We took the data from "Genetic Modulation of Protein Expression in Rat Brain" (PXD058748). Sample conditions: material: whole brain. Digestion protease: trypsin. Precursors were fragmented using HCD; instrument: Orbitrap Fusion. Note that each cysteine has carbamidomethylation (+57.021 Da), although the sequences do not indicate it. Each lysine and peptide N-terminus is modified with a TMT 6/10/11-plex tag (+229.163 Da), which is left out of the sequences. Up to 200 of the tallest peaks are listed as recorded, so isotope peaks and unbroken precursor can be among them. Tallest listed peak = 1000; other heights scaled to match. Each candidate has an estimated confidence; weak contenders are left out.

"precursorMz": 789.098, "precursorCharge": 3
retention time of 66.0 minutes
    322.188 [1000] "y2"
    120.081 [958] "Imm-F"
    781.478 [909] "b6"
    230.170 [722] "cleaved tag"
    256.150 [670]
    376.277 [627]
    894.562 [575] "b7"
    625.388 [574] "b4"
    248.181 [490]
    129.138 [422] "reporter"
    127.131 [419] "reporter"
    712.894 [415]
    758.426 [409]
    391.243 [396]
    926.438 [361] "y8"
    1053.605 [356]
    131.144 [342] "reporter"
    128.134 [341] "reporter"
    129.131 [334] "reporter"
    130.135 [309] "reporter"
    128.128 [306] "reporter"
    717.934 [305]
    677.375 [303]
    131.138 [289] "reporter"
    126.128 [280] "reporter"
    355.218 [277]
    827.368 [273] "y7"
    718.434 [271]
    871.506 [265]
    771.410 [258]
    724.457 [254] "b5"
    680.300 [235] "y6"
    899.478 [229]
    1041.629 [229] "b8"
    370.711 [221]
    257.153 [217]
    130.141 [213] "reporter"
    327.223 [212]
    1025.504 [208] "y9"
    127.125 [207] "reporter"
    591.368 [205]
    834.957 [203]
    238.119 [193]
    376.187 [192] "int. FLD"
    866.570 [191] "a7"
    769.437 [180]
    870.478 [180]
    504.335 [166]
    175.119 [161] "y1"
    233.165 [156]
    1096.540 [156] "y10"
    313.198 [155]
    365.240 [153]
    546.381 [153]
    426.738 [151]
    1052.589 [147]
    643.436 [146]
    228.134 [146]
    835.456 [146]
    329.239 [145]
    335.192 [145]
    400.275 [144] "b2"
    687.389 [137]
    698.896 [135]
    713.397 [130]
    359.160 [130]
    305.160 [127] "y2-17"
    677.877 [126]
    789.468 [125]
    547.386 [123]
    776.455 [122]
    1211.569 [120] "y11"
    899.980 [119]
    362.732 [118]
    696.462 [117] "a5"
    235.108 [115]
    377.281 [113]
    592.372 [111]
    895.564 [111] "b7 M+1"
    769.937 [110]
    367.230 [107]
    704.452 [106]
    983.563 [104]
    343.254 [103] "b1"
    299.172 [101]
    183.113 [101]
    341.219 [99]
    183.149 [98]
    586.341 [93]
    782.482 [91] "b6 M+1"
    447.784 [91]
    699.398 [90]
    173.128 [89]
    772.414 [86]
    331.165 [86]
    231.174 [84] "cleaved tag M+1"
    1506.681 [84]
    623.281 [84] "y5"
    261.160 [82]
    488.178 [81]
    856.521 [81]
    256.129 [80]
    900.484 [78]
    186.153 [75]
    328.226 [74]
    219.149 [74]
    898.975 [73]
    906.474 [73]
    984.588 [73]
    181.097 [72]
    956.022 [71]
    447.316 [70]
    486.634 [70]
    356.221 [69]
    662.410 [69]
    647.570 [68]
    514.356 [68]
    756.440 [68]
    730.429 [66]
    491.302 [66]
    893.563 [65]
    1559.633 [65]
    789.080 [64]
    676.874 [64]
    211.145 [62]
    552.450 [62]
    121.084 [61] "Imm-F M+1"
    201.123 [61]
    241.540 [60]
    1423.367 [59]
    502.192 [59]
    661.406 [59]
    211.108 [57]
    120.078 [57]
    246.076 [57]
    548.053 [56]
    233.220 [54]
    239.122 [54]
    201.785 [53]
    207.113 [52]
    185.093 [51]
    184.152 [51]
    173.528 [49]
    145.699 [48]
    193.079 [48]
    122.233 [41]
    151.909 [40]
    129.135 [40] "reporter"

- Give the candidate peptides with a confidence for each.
  IGPQVGLFLDAVVFGGEDFR
Confidence: 0.99